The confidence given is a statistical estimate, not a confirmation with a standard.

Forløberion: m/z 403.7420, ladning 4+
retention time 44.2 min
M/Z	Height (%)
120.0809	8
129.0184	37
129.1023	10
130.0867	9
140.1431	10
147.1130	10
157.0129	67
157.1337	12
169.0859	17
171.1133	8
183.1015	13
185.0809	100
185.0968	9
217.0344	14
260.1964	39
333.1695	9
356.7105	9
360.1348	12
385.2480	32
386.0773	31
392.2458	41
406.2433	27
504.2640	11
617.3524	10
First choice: RGIDKAVAIAIEDIK, 0.90
Chemical formula: C71H126N20O22 | Mass error: +2.1 ppm | Backbone bonds with an ion: 5 of 14 | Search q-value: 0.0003 | Order taken from the database: R1-A8, I9-A10, E12-D13
Fragment matches: y1-H2O = 129.1023, y1-NH3 = 130.0867, y1 = 147.1130, y2 = 260.1964, b8²⁺ = 406.2433, y4 = 504.2640, y5 = 617.3524

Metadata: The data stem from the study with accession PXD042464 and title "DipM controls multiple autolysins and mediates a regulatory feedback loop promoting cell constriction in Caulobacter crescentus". This sample is of Caulobacter vibrioides origin. Conditions of this sample: strain: NA1000 derivative; material: cells; extract: anti-FLAG co-immunoprecipitation after formaldehyde crosslinking. Cleavage enzyme: trypsin. How were the spectra acquired? On Q Exactive Plus, using HCD.